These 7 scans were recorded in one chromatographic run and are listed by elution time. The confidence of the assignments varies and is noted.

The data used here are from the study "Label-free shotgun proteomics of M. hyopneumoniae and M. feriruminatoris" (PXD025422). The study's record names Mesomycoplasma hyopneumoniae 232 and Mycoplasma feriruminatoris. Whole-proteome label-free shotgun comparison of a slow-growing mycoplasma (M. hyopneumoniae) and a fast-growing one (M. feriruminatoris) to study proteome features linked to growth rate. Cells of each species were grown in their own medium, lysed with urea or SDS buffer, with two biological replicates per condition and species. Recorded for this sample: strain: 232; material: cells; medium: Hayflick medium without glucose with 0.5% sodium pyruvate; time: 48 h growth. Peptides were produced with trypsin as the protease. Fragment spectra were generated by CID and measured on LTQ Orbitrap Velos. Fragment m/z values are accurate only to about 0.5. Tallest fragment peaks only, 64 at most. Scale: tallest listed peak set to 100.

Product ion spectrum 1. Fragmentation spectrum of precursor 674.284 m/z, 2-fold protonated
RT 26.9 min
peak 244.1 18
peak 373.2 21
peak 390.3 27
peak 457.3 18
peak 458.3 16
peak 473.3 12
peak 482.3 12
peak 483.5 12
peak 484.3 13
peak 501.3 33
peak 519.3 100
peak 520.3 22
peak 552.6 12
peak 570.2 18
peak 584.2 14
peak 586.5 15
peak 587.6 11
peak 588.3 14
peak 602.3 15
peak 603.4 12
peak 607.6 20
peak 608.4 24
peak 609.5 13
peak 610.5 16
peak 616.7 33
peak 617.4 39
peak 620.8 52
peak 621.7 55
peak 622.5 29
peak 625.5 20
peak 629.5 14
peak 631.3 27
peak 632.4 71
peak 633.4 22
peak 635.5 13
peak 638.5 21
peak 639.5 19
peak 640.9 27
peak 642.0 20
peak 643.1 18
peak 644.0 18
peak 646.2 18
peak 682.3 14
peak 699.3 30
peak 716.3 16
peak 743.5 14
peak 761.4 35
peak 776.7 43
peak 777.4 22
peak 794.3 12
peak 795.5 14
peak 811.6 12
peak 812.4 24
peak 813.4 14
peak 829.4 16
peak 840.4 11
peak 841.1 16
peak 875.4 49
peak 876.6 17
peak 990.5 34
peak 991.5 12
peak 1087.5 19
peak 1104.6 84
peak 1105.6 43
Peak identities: y3 = 390.3; y4 = 519.3; y5 = 632.4; y6 = 761.4; y7 = 875.4; y8 = 990.5; y9 = 1104.6; b2 = 244.1; b4 = 473.3; b6 = 716.3; b7 = 829.4; y3-NH3 = 373.2; y4-H2O = 501.3; y9-NH3 = 1087.5; b5-NH3 = 570.2; b7-NH3 = 812.4; y4 M+1 = 520.3; y5 M+1 = 633.4; b7-NH3 M+1 = 813.4; y7 M+1 = 876.6; y8 M+1 = 991.5; y9 M+1 = 1105.6
First choice: N[Deamidated]QNDNEIEQDK (80%); NQ[Deamidated]NDNEIEQDK (15%)
Positional isomers that this scan does not fully resolve.

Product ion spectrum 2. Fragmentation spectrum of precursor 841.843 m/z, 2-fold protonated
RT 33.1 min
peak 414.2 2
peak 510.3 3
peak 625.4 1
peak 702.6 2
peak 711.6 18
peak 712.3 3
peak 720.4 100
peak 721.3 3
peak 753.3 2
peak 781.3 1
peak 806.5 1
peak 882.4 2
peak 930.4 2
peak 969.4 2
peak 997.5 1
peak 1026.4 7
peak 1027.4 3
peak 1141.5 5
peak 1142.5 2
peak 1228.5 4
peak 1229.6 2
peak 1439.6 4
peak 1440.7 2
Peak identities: y4 = 510.3; y5 = 625.4; y6 = 753.3; y7 = 882.4; y8 = 969.4; y9 = 1026.4; y10 = 1141.5; y11 = 1228.5; y13 = 1439.6; y13^2+ = 720.4; b9 = 930.4; y13-H2O^2+ = 711.6; y9 M+1 = 1027.4; y10 M+1 = 1142.5; y11 M+1 = 1229.6; y13 M+1 = 1440.7
First choice: NEPNSN[Deamidated]GSEQDSFEK (95%)

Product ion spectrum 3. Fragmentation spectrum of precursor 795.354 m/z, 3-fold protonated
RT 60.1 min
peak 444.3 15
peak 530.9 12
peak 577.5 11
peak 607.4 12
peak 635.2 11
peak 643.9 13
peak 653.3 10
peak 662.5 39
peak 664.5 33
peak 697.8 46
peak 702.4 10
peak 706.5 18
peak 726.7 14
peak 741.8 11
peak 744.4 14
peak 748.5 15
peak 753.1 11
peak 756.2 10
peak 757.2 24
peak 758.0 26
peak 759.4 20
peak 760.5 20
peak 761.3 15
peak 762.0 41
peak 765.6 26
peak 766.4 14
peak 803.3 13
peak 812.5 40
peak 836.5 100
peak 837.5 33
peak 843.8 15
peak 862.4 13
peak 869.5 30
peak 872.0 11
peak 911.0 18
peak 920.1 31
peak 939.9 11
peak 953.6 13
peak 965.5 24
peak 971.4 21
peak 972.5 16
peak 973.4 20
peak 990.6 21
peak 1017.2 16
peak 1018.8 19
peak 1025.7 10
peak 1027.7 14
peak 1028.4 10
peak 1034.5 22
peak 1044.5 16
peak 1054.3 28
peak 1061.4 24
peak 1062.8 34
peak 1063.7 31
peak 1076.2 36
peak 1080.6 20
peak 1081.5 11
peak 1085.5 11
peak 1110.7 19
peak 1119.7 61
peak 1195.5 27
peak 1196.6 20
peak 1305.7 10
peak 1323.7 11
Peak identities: y4 = 444.3; y5 = 607.4; y6 = 664.5; y8 = 836.5; y9 = 965.5; y10 = 1080.6; y11 = 1195.5; y12 = 1323.7; y12^2+ = 662.5; y13^2+ = 697.8; y14^2+ = 762.0; y15^2+ = 812.5; y16^2+ = 869.5; y17^2+ = 920.1; b8 = 862.4; b9 = 990.6; b10 = 1061.4; b19^2+ = 1027.7; b20^2+ = 1062.8; b21^2+ = 1119.7; b7-NH3 = 744.4; b9-NH3 = 973.4; b10-NH3 = 1044.5; b12-H2O^2+ = 643.9; b15^2+ or y15-H2O^2+ = 803.3; y8 M+1 = 837.5; y10 M+1 = 1081.5; y11 M+1 = 1196.6
First choice: N[Deamidated]TTNNTNTQAQDDEGDGYLALK (30%); NTTN[Deamidated]NTNTQAQDDEGDGYLALK (30%); NTTNN[Deamidated]TNTQAQDDEGDGYLALK (25%); NTTNNTN[Deamidated]TQAQDDEGDGYLALK (15%)
Positional isomers that this scan does not fully resolve.

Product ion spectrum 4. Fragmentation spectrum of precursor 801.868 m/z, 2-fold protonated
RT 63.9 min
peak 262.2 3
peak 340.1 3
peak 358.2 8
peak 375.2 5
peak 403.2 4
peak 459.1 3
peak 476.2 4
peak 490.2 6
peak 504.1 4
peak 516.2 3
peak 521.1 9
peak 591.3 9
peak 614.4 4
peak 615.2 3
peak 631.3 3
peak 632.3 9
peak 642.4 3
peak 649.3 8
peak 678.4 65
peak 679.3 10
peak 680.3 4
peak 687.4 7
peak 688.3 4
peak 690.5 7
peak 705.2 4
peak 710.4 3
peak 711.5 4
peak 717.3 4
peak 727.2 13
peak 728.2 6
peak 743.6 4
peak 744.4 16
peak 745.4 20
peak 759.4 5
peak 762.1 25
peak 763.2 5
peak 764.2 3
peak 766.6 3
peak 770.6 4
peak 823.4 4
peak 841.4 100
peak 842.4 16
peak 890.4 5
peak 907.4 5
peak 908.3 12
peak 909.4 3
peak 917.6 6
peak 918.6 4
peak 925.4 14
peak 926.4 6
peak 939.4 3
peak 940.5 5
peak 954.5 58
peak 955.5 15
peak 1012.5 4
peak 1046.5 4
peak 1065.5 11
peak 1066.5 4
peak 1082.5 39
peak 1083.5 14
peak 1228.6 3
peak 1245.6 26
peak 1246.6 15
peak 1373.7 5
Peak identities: y2 = 262.2; y3 = 375.2; y4 = 490.2; y5 = 591.3; y6 = 678.4; y7 = 841.4; y8 = 954.5; y9 = 1082.5; y10 = 1245.6; y11 = 1373.7; y11^2+ = 687.4; b4 = 521.1; b5 = 649.3; b7 = 925.4; b8 = 1012.5; y7-H2O = 823.4; y9-NH3 = 1065.5; b3-H2O = 340.1; b4-NH3 = 504.1; b5-H2O = 631.3; b5-NH3 = 632.3; b6-NH3 = 745.4; b7-H2O = 907.4; b7-NH3 = 908.3; y12^2+ or b6-H2O = 744.4; y6 M+1 = 679.3; y7 M+1 = 842.4; b7-NH3 M+1 = 909.4; b7 M+1 = 926.4; y8 M+1 = 955.5; y9-NH3 M+1 = 1066.5; y9 M+1 = 1083.5; y10 M+1 = 1246.6
First choice: N[Deamidated]NQYQIYSTDIDK (70%); NN[Deamidated]QYQIYSTDIDK (30%)
Positional isomers that this scan does not fully resolve.

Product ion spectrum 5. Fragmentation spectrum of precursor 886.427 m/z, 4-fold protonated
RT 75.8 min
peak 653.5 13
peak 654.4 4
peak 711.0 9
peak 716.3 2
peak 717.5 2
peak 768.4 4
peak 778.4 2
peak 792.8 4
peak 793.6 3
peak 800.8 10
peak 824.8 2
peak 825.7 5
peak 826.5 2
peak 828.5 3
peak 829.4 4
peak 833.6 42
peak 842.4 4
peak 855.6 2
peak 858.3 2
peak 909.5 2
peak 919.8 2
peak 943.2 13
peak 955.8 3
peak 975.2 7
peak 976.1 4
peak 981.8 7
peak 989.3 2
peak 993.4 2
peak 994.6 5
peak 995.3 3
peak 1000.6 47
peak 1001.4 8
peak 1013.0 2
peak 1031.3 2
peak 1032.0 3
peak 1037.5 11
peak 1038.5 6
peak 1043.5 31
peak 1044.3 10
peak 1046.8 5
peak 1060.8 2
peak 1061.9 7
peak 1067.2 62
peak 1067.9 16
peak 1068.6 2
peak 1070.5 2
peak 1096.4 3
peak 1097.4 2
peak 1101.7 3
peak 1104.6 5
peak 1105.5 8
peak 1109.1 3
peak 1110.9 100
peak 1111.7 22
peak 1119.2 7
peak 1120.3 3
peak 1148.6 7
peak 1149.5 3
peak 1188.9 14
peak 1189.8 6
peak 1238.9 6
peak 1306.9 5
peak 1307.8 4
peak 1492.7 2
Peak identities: y12^2+ = 653.5; y13^2+ = 711.0; y21^2+ = 1188.9; y25^3+ = 943.2; y27^3+ = 1000.6; y28^3+ = 1043.5; y29^3+ = 1067.2; y30^3+ = 1110.9; b7 = 716.3; y28-H2O^3+ or y28-NH3^3+ = 1037.5
First choice: VLMAEGDTIHVGQEIYHIDDGSRAETEVEEAK picked at isotope +1 (95%)

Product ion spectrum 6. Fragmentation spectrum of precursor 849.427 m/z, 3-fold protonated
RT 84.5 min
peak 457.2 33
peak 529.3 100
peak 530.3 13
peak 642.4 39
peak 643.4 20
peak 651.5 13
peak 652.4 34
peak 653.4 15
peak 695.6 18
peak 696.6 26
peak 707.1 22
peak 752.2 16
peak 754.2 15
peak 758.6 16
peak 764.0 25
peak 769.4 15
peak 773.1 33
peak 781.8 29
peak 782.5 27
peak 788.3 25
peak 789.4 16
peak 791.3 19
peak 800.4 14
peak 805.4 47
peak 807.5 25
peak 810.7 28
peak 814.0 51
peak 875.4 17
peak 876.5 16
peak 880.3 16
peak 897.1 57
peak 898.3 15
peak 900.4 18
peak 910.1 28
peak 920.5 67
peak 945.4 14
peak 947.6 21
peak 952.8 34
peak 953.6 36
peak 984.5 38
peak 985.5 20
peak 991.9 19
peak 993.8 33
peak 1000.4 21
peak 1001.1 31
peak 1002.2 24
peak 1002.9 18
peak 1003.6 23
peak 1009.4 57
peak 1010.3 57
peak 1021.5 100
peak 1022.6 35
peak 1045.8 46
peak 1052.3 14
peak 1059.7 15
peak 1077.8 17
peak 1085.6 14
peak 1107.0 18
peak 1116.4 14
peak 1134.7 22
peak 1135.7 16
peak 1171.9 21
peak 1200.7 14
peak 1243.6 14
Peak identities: y5 = 529.3; y6 = 642.4; y7 = 805.4; y8 = 920.5; y9 = 1021.5; y10 = 1134.7; y14^2+ = 781.8; y17^2+ = 953.6; y19^2+ = 1045.8; b5 = 457.2; b8 = 769.4; b10 = 984.5; b14^2+ = 707.1; b16^2+ = 814.0; b18^2+ = 952.8; b19^2+ = 1009.4; b19-H2O^2+ = 1000.4; b23^2+ or y23-H2O^2+ = 1200.7; y5 M+1 = 530.3; y6 M+1 = 643.4; b10 M+1 = 985.5; y9 M+1 = 1022.6; y10 M+1 = 1135.7
First choice: KAEGAPSQQSPTTELTN[Deamidated]YLPDLGK (98%)

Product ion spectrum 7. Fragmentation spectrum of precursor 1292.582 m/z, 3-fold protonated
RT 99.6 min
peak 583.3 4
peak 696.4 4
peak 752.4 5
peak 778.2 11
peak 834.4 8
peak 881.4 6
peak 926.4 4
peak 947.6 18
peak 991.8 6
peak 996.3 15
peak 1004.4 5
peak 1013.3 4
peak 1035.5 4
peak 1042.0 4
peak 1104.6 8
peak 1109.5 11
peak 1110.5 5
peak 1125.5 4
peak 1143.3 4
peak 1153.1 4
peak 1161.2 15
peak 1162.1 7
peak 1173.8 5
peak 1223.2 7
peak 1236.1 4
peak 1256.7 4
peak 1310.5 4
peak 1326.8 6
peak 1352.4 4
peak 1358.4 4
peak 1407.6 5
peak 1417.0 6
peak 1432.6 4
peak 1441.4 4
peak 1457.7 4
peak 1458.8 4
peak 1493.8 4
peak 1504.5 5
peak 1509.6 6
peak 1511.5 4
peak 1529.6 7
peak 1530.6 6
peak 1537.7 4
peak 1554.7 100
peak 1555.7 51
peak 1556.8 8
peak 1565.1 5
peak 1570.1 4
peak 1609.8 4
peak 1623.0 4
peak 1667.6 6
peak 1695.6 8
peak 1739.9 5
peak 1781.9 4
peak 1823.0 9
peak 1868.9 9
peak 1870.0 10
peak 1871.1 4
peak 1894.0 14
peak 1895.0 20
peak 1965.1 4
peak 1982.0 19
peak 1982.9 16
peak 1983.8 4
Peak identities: y6 = 752.4; y7 = 881.4; y8 = 996.3; y9 = 1109.5; y10 = 1256.7; y12 = 1458.8; y16 = 1895.0; y23^2+ = 1352.4; y24^2+ = 1417.0; y29^2+ = 1695.6; b13 = 1529.6; b15 = 1739.9; b16 = 1868.9; b17 = 1982.0; b19^2+ = 1104.6; b20^2+ = 1161.2; b31^2+ = 1823.0; y13-H2O = 1537.7; b5-H2O = 583.3; b14-NH3 = 1609.8; y9 M+1 = 1110.5; b13 M+1 = 1530.6; b16 M+1 = 1870.0; b17 M+1 = 1982.9
First choice: NDQENQEGEEIKDPLELPEIPSN[Deamidated]FIDEYNQDGR (60%); something unlisted (40%)